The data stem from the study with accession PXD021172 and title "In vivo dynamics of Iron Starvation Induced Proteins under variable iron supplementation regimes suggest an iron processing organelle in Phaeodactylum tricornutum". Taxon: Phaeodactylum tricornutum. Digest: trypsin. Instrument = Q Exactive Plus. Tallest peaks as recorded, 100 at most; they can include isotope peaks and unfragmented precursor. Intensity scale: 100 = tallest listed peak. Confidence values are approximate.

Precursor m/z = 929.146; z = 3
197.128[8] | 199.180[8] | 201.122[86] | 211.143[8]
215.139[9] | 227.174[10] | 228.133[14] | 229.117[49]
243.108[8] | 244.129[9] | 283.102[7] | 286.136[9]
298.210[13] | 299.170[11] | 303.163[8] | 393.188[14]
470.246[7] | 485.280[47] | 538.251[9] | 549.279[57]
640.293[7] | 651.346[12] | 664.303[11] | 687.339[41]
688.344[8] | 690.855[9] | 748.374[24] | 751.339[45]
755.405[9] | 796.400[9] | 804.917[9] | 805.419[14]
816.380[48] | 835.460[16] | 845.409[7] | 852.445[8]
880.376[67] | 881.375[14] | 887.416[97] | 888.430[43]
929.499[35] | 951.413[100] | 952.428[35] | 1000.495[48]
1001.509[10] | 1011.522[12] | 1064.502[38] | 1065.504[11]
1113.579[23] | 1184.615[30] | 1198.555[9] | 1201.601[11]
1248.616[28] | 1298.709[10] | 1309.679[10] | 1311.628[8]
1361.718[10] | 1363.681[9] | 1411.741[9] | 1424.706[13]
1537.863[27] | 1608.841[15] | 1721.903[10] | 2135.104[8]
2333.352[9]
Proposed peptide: DLGQNFVGTEHILLALIAESDGVAM(ox)R (99%)
Modified residues: oxidation on M25 | Molecular formula: C121H197N33O40S | Calculated monoisotopic mass: 2784.4116 Da
What each peak is:
y3+ 393.188
y5+ 549.279
y6+ 664.303
y7+ 751.339
y8+ 880.376
y9+ 951.413
y10+ 1064.502
y12+ 1248.616
y13+ 1361.718
b2+ 229.117
b3+ 286.136
b11+ 1198.555
b12+ 1311.628
b13+ 1424.706
b15+ 1608.841
b15++ 804.917
b16+ 1721.903
y5-CH4SO+ 485.280
y7-CH4SO+ 687.339
y8-CH4SO+ 816.380
y9-CH4SO+ 887.416
y10-CH4SO+ 1000.495
y11-CH4SO+ 1113.579
y12-CH4SO+ 1184.615
b15-NH3++ 796.400
b16-H2O++ 852.445
a2+ 201.122
IL-CO internal 199.180
IL internal 227.174
GVA internal 228.133
QN internal 243.108
LLA internal 298.210
LGQ internal 299.170
y7-CH4SO+ 13C 688.344
b15++ 13C 805.419
y8+ 13C 881.375
y10+ 13C 1065.504